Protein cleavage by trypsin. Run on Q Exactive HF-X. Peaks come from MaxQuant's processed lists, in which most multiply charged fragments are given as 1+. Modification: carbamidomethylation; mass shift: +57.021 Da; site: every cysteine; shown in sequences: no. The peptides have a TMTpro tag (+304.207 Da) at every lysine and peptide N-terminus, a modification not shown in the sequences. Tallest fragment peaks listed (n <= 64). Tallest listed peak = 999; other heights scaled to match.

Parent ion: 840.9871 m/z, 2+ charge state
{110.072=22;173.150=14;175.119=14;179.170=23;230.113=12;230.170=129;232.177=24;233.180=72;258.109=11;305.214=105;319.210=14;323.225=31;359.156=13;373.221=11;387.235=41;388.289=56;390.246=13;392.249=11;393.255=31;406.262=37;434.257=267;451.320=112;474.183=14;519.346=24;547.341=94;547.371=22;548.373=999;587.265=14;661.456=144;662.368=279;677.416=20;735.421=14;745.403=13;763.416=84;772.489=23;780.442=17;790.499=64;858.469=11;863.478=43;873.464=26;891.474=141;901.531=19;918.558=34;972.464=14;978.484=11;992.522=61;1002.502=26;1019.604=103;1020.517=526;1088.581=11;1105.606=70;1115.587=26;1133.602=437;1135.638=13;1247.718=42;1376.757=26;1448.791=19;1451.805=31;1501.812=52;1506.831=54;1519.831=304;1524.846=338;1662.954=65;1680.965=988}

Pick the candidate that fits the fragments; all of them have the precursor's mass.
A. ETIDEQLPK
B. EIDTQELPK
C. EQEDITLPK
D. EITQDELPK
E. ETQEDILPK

It is B, EIDTQELPK.

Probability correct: 0.99
Fragment matches: 451.320 is y(1), 548.373 is y(2), 661.456 is y(3), 790.499 is y(4), 918.558 is y(5), 1019.604 is y(6), 1247.718 is y(8), 434.257 is b(1), 547.341 is b(2), 662.368 is b(3), 763.416 is b(4), 891.474 is b(5), 1020.517 is b(6), 1133.602 is b(7), 772.489 is y(4)-H2O, 901.531 is y(5)-NH3, 745.403 is b(4)-H2O, 873.464 is b(5)-H2O, 1002.502 is b(6)-H2O, 1115.587 is b(7)-H2O, 406.262 is a(1), 519.346 is a(2), 735.421 is a(4), 863.478 is a(5), 992.522 is a(6), 1105.606 is a(7), 1680.965 is prec, 230.113 is int TQ, 258.109 is int QE, 359.156 is int TQE, 474.183 is int DTQE, 305.214 is tag ion